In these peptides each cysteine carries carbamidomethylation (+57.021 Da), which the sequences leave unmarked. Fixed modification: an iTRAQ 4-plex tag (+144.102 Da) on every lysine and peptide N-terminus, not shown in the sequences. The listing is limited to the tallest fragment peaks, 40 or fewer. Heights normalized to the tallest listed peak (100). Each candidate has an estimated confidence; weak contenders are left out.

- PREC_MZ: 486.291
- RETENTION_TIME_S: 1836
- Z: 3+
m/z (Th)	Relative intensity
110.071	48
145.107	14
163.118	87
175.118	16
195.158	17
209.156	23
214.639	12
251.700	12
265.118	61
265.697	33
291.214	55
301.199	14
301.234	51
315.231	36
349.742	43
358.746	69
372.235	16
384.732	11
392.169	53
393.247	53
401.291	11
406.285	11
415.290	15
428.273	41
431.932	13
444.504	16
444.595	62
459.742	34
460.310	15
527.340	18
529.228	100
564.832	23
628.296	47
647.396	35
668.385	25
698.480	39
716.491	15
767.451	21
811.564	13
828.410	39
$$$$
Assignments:
- 529.228: y4
- 358.746: b4^2
- 265.118: y4^2
- 392.169: y3
- 110.071: imm H
- 628.296: y5
- 349.742: b4-H2O^2
- 698.480: b4-H2O
- 828.410: y7
- 315.231: b3^2
- 265.697: b2^2
- 209.156: b1^2
- 175.118: y1
- 716.491: b4
- 415.290: b5^2
- 145.107: intact tag
- 811.564: b5-H2O
- 406.285: b5-H2O^2
Candidate sequences:
1) KLVSIVHGCR, near certain
PTMs: only the fixed ones | Calculated mass: 1455.8588 Da | Matched intensity: 51% | Backbone bonds with an ion: 8 of 9 | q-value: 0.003 | Source protein: Extended synaptotagmin-1 (ESYT1, Q9BSJ8) | Location: 987-996 | Organism: Homo sapiens

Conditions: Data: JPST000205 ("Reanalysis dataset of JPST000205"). Sample from Homo sapiens. Quantitative proteomics comparing a metastatic clone of the colorectal cancer cell line HCT116 with its non-metastatic parent clone. Samples were iTRAQ 4-plex labelled (metastatic: 116/117. Digestion protease: trypsin. Instrument | LTQ Orbitrap Velos.